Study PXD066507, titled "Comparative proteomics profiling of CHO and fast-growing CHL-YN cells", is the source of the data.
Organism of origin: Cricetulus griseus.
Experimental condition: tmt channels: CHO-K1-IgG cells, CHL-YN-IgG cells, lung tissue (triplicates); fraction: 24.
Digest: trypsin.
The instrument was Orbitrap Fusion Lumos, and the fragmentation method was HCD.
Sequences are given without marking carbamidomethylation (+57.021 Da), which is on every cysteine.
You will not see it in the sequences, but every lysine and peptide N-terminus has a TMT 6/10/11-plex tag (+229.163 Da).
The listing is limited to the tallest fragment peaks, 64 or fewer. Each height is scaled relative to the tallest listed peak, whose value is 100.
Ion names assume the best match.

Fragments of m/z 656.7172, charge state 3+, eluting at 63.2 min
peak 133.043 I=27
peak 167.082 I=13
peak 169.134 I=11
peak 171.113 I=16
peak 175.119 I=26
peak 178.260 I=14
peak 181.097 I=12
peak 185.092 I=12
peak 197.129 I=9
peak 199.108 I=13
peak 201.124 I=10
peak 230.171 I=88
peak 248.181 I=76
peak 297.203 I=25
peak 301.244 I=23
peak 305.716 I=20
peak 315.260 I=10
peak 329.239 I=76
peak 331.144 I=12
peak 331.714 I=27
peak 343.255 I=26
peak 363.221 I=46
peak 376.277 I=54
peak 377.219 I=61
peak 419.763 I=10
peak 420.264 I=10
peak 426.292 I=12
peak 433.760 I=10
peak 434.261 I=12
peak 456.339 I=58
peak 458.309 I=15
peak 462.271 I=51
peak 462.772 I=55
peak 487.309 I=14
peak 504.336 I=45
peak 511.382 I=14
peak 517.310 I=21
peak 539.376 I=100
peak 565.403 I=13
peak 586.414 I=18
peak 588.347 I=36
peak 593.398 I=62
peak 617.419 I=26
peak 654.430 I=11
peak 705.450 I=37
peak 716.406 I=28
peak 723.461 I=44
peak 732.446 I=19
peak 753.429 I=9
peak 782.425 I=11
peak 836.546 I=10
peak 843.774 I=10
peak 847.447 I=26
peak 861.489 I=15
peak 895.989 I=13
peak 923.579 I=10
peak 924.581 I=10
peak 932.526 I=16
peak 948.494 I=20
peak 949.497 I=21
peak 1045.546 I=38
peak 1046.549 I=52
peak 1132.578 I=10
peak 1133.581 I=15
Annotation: y1 +K 376.277, y2 +Q 504.336, y3 +I 617.419, y4 +D 732.446, y5 +E 861.489, y6 +A 932.526, b1 +I 343.255, b2 +L 456.339, b3 +H 593.398, b3++ 297.203, b4 +C 753.429, b4++ 377.219, b5++ +L 433.760, b6++ +G 462.271, y2-NH3 487.309, a1 315.260, a3 565.403, internal-CLG 331.144, Imm-C(cam) 133.043, cleaved tag 230.171, b6++ M+1 462.772
Matches:
- ILHCLGLAEDIQK [very strong, 99%]
Molecular formula: C82[13C]8H152N20[15N]2O24S | Calculated mass: 1967.1280 Da | Precursor error: +0.9 ppm | Cleavages seen: 12 of 12 | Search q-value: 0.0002 | From protein: Biliverdin reductase A (Blvra, A0A8C2QCP6) | Taxon: Cricetulus griseus | Residues the ladder does not order: none
Apparently also in the isolation window: VPLPSLSPTMQAGTIAR, charge 3, m/z 656.71; its peaks: y1 175.119, b2 426.292, y5 517.310, b3 539.376, y6 588.347, y7 716.406, b5 723.461, b6 836.546, y8 847.447, b7 923.579, y9 948.494, y10 1045.546, y11 1132.578